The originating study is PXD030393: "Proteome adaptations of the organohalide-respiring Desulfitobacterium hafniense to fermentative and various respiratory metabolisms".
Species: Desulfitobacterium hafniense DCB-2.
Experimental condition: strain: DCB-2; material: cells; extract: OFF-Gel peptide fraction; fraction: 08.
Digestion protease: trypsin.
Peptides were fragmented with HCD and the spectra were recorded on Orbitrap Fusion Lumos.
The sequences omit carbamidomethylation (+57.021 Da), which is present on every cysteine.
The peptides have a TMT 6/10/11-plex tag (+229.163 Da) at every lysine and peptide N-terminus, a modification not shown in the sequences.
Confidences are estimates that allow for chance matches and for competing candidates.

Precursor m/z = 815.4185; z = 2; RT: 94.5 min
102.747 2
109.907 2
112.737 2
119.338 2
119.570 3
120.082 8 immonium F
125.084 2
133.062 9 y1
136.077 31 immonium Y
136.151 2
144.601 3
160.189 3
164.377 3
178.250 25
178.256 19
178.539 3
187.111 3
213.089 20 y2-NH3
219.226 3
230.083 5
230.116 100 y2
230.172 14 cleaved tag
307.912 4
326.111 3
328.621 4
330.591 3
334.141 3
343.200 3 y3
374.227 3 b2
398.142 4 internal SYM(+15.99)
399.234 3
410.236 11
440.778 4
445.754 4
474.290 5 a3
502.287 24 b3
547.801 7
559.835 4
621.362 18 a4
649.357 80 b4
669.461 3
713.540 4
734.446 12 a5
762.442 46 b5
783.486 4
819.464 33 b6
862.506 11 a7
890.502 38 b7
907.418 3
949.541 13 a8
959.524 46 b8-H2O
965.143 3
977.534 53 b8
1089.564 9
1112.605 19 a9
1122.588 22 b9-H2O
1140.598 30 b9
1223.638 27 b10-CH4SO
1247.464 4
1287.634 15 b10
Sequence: GSQFIGASYM(+15.99)IPN
Match probability: 99%
Chemical formula: C70[13C]4H113N16[15N]O22S | Calculated mass: 1628.8071 Da | Precursor error: +9.4 ppm | Bond coverage: 11 of 12 | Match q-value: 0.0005 | Taxon: Desulfitobacterium hafniense | Precursor neutral mass: 1628.822 Da | Termini: one end was not made by the enzyme